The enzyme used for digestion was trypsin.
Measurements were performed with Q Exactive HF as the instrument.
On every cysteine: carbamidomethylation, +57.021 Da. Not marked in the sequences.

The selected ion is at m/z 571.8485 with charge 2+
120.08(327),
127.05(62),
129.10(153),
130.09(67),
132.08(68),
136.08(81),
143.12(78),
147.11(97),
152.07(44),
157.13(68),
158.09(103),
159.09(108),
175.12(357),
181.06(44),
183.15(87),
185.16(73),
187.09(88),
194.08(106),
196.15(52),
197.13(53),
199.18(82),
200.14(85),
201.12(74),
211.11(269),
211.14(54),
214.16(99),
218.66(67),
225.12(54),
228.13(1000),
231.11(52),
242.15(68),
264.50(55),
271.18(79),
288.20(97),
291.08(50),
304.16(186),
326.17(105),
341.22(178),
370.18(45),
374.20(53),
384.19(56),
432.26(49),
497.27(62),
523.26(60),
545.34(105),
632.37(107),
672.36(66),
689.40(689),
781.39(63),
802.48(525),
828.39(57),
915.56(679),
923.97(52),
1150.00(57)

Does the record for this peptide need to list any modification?
Nope.

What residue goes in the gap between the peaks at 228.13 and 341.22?
The gap comes to 113.09. The residue that fits is leucine or isoleucine (L/I), residue mass 113.08.

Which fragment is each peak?
ion	m/z
b2	228.13
y7	689.40
y9	915.56
y8	802.48
y1	175.12
b2-NH3	211.11
b3	341.22
y6	632.37
y5	545.34
y1-NH3	158.09
QL-CO internal	214.16
y2	288.20
a2	200.14
y2-NH3	271.18
SI internal	201.12
QL internal	242.15

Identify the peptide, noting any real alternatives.
VQLLGSGSILR, 0.99

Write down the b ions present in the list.
b2 and b3.

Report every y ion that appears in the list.
y1, y2, y5, y6, y7, y8 and y9.